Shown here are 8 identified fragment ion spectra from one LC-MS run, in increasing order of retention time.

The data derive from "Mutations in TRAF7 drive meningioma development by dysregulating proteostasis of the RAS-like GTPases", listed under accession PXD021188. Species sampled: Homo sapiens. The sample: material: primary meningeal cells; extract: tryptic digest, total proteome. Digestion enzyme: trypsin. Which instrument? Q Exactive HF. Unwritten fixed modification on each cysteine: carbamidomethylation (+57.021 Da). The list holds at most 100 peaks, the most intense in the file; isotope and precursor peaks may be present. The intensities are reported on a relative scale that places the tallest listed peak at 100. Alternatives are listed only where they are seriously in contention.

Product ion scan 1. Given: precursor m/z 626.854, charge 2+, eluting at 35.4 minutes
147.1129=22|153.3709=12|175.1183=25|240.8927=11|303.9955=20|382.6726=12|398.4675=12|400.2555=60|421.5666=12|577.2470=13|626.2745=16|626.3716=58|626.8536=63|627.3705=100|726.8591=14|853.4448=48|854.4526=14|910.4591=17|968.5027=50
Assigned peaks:
prec²⁺ 626.8536
y4 400.2555
y9 968.5027
b7 853.4448
y1 147.1129
b8 910.4591
int. PLENDG 626.2745
b7 iso1 854.4526
Top candidate: KRPLENDGPVK
Confidence in the match: fairly high, 90%
Modified residues: none
Protein's organism: Homo sapiens
Measured neutral mass: 1251.693 Da
Order taken from the database: K1-R2, P3-D7, P9-V10

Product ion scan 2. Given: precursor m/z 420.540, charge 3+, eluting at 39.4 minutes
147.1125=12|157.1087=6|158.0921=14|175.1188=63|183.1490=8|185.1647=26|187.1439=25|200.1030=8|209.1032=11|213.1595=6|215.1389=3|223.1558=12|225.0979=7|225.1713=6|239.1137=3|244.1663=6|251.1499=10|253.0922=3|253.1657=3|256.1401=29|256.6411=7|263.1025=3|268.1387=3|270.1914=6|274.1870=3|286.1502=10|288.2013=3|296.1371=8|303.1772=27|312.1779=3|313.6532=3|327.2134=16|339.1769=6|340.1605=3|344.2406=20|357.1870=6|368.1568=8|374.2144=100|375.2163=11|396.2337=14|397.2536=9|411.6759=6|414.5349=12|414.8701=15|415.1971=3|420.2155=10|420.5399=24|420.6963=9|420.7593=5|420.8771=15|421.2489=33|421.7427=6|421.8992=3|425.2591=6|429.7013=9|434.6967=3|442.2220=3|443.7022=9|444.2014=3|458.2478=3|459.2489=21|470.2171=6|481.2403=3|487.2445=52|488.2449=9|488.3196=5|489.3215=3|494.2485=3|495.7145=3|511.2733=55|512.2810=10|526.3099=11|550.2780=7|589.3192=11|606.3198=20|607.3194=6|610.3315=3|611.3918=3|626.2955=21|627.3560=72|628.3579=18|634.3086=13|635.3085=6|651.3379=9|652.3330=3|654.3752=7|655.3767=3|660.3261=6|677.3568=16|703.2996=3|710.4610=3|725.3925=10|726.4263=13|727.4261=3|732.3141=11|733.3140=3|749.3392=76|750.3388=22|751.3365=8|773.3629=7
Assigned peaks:
y3 374.2144
b6 749.3392
y1 175.1188
y4 511.2733
b4 487.2445
y4²⁺ 256.1401
y2 303.1772
prec³⁺ 420.5399
b6 iso1 750.3388
y5 626.2955
a4 459.2489
a5 606.3198
b3 327.2134
prec-H2O³⁺ iso1 414.8701
prec³⁺ iso1 420.8771
y1-NH3 158.0921
b5 634.3086
prec-H2O³⁺ 414.5349
int. HA 209.1032
b6-NH3 732.3141
y3 iso1 375.2163
y2-NH3 286.1502
y4 iso1 512.2810
b4 iso1 488.2449
b7²⁺ 443.7022
int. AQ 200.1030
b6 iso2 751.3365
y4²⁺ iso1 256.6411
y6 773.3629
int. DH-CO 225.0979
y3-NH3 357.1870
b5 iso1 635.3085
y1-H2O 157.1087
b4-NH3 470.2171
b2 270.1914
a5 iso1 607.3194
b2-NH3 253.1657
int. DH 253.0922
b6-NH3 iso1 733.3140
y8²⁺ 495.7145
int. FD 263.1025
b7²⁺ iso1 444.2014
b7-H2O²⁺ 434.6967
y4-NH3 494.2485
y5²⁺ 313.6532
Top candidate: RLGCFDHAQR
Confidence in the match: high, 99%
Modified residues: only the fixed ones
Protein's organism: Homo sapiens
Measured neutral mass: 1258.598 Da
Order taken from the database: R1-L2

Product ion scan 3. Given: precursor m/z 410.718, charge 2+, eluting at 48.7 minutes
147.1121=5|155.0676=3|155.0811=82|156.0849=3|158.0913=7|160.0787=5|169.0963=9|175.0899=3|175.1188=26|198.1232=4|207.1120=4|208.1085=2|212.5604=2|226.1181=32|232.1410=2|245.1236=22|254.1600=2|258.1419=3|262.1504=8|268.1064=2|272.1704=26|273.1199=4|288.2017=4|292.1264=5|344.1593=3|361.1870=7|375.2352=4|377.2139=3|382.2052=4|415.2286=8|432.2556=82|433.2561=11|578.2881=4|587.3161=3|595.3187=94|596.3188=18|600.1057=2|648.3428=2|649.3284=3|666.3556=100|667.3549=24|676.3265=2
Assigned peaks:
y6 666.3556
y5 595.3187
b2 155.0811
y4 432.2556
b3 226.1181
y1 175.1188
y6 iso1 667.3549
y2-NH3 245.1236
y5 iso1 596.3188
y4 iso1 433.2561
int. PA 169.0963
y2 262.1504
y4-NH3 415.2286
y1-NH3 158.0913
int. AYG 292.1264
y3 375.2352
y7²⁺ 382.2052
a3 198.1232
y5-NH3 578.2881
y6-NH3 649.3284
b2 iso1 156.0849
int. GLS 258.1419
y6-H2O 648.3428
b3-H2O 208.1085
Top candidate: GPAYGLSR
Confidence in the match: high, 99%
Modified residues: none
Protein's organism: Homo sapiens
Measured neutral mass: 819.421 Da
Order taken from the database: none

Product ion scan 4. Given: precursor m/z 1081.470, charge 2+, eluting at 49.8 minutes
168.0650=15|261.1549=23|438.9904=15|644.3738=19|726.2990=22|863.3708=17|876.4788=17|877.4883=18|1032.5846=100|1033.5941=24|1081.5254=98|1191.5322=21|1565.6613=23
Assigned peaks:
y2 261.1549
y13 1565.6613
b6 726.2990
y10 1191.5322
y7 863.3708
Top candidate: ETQTHENMSQLSEEEQNK
Confidence in the match: fairly high, 90%
Modified residues: none
Protein's organism: Homo sapiens
Measured neutral mass: 2160.925 Da
Order taken from the database: E1-H5, N7-M8, S9-L11, S12-Q16, N17-K18

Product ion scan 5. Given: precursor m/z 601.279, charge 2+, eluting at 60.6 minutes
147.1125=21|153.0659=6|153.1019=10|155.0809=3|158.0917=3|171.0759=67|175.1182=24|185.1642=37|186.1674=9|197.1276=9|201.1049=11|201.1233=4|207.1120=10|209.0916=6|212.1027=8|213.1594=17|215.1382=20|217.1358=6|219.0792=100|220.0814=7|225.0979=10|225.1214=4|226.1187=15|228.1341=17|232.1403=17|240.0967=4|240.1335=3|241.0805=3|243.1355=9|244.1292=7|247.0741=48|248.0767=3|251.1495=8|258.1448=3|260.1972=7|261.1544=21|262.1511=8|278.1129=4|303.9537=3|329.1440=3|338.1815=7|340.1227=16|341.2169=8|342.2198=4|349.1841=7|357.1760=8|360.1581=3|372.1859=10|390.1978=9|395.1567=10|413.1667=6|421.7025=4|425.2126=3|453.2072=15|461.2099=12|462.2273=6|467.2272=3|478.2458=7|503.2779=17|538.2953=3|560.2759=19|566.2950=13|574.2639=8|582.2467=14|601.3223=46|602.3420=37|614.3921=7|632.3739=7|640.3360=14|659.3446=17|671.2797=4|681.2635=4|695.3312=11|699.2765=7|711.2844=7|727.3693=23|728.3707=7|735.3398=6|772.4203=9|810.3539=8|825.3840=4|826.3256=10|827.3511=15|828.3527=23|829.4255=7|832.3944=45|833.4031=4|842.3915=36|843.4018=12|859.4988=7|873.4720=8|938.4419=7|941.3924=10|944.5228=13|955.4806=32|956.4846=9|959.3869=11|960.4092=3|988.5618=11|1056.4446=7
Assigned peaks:
a2 219.0792
b2 247.0741
y7 842.3915
y8 955.4806
y6 727.3693
y2 261.1544
y1 147.1125
y4 503.2779
int. DSH 340.1227
int. LDSH 453.2072
y5 640.3360
y7 iso1 843.4018
y3-H2O 372.1859
b8 941.3924
y3 390.1978
y8 iso1 956.4846
int. LEN 357.1760
b6 699.2765
y8-NH3 938.4419
y8²⁺ 478.2458
y2-NH3 244.1292
int. SHL 338.1815
a2 iso1 220.0814
y6 iso1 728.3707
y7-NH3 825.3840
y7²⁺ 421.7025
b6-H2O 681.2635
a6 671.2797
b3 360.1581
b2 iso1 248.0767
Top candidate: DMLDSHLENK
Confidence in the match: high, 99%
Modified residues: none
Protein's organism: Homo sapiens
Measured neutral mass: 1200.543 Da
Order taken from the database: D1-M2

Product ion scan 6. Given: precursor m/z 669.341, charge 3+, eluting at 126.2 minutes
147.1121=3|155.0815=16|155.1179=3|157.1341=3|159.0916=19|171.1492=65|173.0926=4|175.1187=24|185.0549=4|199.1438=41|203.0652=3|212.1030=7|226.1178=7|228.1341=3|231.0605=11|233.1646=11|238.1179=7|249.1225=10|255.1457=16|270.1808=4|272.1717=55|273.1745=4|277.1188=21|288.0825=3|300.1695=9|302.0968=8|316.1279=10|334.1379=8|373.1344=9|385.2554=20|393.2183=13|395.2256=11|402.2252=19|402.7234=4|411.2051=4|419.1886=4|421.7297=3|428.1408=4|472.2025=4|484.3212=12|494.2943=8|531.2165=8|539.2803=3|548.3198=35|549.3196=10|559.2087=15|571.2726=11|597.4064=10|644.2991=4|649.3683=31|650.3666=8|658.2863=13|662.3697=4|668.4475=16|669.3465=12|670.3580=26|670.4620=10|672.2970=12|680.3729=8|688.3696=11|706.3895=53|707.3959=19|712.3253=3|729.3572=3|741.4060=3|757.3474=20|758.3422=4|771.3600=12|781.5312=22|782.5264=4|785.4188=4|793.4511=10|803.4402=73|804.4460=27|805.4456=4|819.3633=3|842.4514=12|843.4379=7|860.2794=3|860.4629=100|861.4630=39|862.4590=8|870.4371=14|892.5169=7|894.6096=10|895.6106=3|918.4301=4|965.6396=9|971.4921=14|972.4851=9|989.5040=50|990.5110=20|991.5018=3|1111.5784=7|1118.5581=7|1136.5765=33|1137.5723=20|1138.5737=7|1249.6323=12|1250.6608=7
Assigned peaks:
y8 860.4629
y7 803.4402
a2 171.1492
y2 272.1717
y6 706.3895
y9 989.5040
b2 199.1438
y8 iso1 861.4630
y4 548.3198
y10 1136.5765
y5 649.3683
y7 iso1 804.4460
y1 175.1187
int. FE 277.1188
y3 385.2554
y10 iso1 1137.5723
y9 iso1 990.5110
b7 757.3474
imm. W 159.0916
y7²⁺ 402.2252
y6 iso1 707.3959
int. GP 155.0815
y2-NH3 255.1457
b8 870.4371
y9-H2O 971.4921
y7-H2O²⁺ 393.2183
y8-H2O 842.4514
b6 571.2726
int. EW 316.1279
int. FE-CO 249.1225
y4 iso1 549.3196
int. AGDE 373.1344
int. WL 300.1695
y8 iso2 862.4590
y5 iso1 650.3666
int. FEG 334.1379
int. GDE 302.0968
y10 iso2 1138.5737
y10-H2O 1118.5581
y8-NH3 843.4379
int. GPG 212.1030
y7²⁺ iso1 402.7234
b3 270.1808
y7 iso2 805.4456
y2 iso1 273.1745
int. VAG 228.1341
a7 729.3572
y8-H2O²⁺ 421.7297
Top candidate: VVAGDEWLFEGPGTYIPR
Confidence in the match: high, 99%
Modified residues: none
Protein's organism: Homo sapiens
Measured neutral mass: 2005.001 Da
Order taken from the database: G4-E6

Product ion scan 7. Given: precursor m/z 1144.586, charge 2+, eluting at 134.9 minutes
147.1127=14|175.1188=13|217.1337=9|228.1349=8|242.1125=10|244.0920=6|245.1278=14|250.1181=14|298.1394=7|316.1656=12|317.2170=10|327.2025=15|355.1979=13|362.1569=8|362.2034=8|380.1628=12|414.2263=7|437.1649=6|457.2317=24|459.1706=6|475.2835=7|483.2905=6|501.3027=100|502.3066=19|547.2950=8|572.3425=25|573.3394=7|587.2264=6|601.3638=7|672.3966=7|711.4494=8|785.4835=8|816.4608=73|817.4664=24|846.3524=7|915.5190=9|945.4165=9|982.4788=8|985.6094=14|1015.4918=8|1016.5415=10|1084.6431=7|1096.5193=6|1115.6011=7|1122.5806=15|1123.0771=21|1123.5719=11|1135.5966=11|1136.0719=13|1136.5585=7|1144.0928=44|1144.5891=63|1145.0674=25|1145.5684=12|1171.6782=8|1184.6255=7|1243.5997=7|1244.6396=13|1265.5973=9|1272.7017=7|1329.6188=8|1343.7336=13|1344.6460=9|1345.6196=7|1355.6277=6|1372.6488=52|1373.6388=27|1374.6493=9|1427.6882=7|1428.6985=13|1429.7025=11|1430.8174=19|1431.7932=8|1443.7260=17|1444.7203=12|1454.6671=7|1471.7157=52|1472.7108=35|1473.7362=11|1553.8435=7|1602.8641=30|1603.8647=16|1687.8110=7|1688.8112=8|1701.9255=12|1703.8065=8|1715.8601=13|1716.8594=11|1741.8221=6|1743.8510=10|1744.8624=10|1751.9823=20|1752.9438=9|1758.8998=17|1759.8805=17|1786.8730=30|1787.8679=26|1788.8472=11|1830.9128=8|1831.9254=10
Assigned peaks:
y1 147.1127
y11 1343.7336
prec-NH3²⁺ 1136.0719
y10 1244.6396
b3 380.1628
y8 1016.5415
b8 945.4165
y3 362.2034
b3-H2O 362.1569
y9 1115.6011
b7 846.3524
y4 475.2835
Top candidate: NQHFDGFVVEVWNQLLSQK
Confidence in the match: fairly high, 90%
Modified residues: none
Protein's organism: Homo sapiens
Measured neutral mass: 2287.157 Da
Order taken from the database: N1-H3, F4-F7, W12-L15, S17-Q18
Likely co-fragmented peptide: VQDDEVGDGTTSVTVLAAELLR/2 at m/z 1144.58, with y1 175.1188, b5 587.2264, y5 601.3638, y6 672.3966, y7 785.4835, y14 1430.8174, y16 1602.8641, y17 1701.9255

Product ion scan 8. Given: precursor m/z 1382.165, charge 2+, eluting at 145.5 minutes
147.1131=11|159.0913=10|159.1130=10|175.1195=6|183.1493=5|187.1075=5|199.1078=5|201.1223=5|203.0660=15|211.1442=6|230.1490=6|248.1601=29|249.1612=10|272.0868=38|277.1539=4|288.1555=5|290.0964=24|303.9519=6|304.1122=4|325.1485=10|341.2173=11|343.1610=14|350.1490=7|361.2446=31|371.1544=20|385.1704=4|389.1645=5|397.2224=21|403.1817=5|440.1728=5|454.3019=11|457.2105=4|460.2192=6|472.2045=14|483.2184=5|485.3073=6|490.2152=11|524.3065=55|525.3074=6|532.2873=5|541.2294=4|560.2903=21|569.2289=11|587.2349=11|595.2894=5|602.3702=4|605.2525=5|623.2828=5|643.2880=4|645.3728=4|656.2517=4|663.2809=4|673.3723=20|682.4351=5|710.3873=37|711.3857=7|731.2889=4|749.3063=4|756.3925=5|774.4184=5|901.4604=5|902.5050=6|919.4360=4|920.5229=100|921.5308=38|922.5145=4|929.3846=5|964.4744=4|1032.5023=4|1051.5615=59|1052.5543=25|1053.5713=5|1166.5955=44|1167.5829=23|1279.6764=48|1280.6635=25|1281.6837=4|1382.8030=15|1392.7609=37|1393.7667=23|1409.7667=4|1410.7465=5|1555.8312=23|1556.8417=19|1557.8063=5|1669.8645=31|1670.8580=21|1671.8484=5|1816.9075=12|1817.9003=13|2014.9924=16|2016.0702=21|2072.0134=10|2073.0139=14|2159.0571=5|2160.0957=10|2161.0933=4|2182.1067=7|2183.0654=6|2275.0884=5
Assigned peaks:
y7 920.5229
y8 1051.5615
y4 524.3065
y10 1279.6764
y9 1166.5955
y7 iso1 921.5308
b3-H2O 272.0868
y11 1392.7609
y5 710.3873
y13 1669.8645
y3 361.2446
y2 248.1601
b3 290.0964
y11 iso1 1393.7667
y12 1555.8312
int. PLW 397.2224
y13 iso1 1670.8580
int. PLWY 560.2903
int. PLWYL 673.3723
b4-H2O 371.1544
y12 iso1 1556.8417
b2 203.0660
b5-H2O 472.2045
int. SGPT 343.1610
y14 iso1 1817.9003
y14 1816.9075
y1 147.1131
b5 490.2152
b6-H2O 587.2349
int. YL-CO 249.1612
int. SV-CO 159.1130
imm. W 159.0913
int. WY 350.1490
y5 iso1 711.3857
int. PTFN 460.2192
y7-H2O 902.5050
y2-H2O 230.1490
int. PL 211.1442
y4 iso1 525.3074
b4 389.1645
b10-H2O 929.3846
y13 iso2 1671.8484
int. PLWYLT 774.4184
int. VT 201.1223
int. PTFNY 623.2828
int. DSVT 403.1817
int. SVT 288.1555
int. PL-CO 183.1493
int. SV 187.1075
y18 2159.0571
int. PT 199.1078
int. LDMP 457.2105
b8-H2O 731.2889
int. YL 277.1539
int. TDS 304.1122
b8 749.3063
Top candidate: SDSVTDSGPTFNYLLDMPLWYLTK
Confidence in the match: high, 99%
Modified residues: none
Protein's organism: Homo sapiens
Measured neutral mass: 2762.315 Da
Order taken from the database: S1-D2, S7-G8, P9-T10, P18-L19